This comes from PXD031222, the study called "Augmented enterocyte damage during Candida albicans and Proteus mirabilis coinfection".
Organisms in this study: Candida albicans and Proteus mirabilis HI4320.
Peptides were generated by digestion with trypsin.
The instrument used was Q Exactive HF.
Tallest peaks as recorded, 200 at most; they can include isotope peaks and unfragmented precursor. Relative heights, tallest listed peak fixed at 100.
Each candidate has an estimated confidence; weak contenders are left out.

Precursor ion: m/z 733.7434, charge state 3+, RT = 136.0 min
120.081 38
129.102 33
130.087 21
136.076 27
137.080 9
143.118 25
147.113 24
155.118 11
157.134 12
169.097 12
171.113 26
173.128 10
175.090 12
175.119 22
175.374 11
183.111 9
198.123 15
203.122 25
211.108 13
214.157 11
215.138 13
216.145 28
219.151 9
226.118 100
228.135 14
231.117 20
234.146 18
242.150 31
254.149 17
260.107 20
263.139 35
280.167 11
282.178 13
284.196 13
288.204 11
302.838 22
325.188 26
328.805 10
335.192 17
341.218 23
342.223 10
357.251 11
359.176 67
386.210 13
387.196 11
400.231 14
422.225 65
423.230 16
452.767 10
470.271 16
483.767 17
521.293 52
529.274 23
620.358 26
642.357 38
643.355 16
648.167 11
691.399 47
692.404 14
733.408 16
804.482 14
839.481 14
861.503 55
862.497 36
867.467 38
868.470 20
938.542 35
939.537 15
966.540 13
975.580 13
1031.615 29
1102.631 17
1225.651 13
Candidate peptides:
#1 RKDELPQVMAGLGIAVVSTSK 99%
Modifications: none | Error: -0.4 ppm | Explained intensity: 55% | Bonds covered: 17 of 20 | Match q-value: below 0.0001 | From protein: Small ribosomal subunit protein uS8 (rpsH, B4F1J8) | Organism: Proteus mirabilis
Marked peaks: y1 at 147.113; y2 at 234.146; y3 at 335.192; y4 at 422.225; y5 at 521.293; y6 at 620.358; y7 at 691.399; y8 at 804.482; y9 at 861.503; y11 at 1031.615; y12 at 1102.631; b3 at 400.231; b4 at 529.274; b5 at 642.357; b7 at 867.467; b8 at 966.540; b8²⁺ at 483.767; b11 at 1225.651; y1-H2O at 129.102; y1-NH3 at 130.087; a8 at 938.542; int(GLG) at 228.135; int(AGL) at 242.150; int(MAG) at 260.107; int(LGI) at 284.196; int(PQV) at 325.188; int(GLGI) at 341.218; int(QVM) at 359.176; int(GLGI)+i at 342.223; y4+i at 423.230; b5+i at 643.355; y7+i at 692.404; b7+i at 868.470; a8+i at 939.537